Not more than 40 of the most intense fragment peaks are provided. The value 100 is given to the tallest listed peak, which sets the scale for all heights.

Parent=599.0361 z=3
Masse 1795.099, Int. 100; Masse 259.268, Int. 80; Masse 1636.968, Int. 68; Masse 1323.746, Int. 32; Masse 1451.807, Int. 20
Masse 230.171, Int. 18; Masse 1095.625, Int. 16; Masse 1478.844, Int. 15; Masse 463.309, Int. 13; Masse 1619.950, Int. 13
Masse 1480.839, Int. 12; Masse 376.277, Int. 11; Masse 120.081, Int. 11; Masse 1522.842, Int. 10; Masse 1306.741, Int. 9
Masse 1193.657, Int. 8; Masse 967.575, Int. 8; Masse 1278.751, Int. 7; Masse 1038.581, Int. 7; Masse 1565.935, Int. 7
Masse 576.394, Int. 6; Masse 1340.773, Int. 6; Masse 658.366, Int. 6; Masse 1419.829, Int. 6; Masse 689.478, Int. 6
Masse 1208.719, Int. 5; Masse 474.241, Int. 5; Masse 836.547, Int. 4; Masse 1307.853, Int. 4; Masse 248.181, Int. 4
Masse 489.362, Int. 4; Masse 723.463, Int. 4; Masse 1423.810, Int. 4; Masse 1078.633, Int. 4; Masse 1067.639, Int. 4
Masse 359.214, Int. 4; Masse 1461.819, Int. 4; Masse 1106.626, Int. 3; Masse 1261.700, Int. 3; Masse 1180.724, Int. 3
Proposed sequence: [TMT6plex]-EENK[TMT6plex]FSLLK[TMT6plex], probability 90%
Calculated monoisotopic mass: 1794.0860 Da; Matched intensity: 36%; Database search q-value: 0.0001
Fragment assignments:
* 120.081 = Imm-F
* 230.171 = intact tag
* 359.214 = b1
* 376.277 = y1
* 489.362 = y2
* 689.478 = y4
* 836.547 = y5
* 1078.633 = a5
* 1106.626 = b5
* 1193.657 = b6
* 1278.751 = a7
* 1306.741 = b7
* 1307.853 = y7
* 1419.829 = b8
* 1795.099 = prec
Probably mixed in: [TMT6plex]-NK[TMT6plex]HEQIDQAFFLSK[TMT6plex]/4 at m/z 598.85, with y2 463.309, y3 576.394, y4 723.463, b4 967.575, b6 1208.719, b7 1323.746, b8 1451.807, b9 1522.842

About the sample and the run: Species sampled: Bacillus subtilis PY79. Experimental condition: strain: PY79; material: mature spores; extract: high pH reversed-phase peptide fraction; fraction: 6. Digestion: trypsin. Measured on Orbitrap Fusion.